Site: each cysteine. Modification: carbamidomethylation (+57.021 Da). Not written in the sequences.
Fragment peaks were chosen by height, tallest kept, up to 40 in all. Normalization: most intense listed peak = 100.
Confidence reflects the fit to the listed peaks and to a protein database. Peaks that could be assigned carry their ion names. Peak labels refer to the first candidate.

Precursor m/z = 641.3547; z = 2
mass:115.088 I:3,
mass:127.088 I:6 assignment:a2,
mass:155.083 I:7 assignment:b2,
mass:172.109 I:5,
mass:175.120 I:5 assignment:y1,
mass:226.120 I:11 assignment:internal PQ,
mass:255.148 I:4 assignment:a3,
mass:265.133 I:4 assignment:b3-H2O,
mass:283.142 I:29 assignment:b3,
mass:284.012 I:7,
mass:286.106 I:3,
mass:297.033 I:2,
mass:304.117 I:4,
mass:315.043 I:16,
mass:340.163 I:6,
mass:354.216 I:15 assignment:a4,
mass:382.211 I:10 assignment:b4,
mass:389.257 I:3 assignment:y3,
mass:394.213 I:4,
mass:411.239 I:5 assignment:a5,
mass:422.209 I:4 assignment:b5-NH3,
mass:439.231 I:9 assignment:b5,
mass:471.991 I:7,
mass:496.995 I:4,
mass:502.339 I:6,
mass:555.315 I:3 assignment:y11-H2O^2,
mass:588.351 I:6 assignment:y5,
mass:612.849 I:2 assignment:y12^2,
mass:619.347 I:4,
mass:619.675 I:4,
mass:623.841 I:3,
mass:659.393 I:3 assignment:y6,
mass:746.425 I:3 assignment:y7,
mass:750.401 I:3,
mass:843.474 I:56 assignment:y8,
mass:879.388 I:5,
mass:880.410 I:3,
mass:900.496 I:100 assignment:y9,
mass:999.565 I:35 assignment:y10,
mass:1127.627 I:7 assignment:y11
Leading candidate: GPQVGPSAAQTLR
Match probability: 99%
Not ruled out: none
Chemical formula: C54H92N18O18; Explained intensity: 79%; Cleavages seen: 10 of 12; Measured neutral mass: 1280.695 Da; Order not shown by the fragments: A9-Q10, T11-L12

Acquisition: Material from Homo sapiens was analysed. Peptides were fragmented with HCD.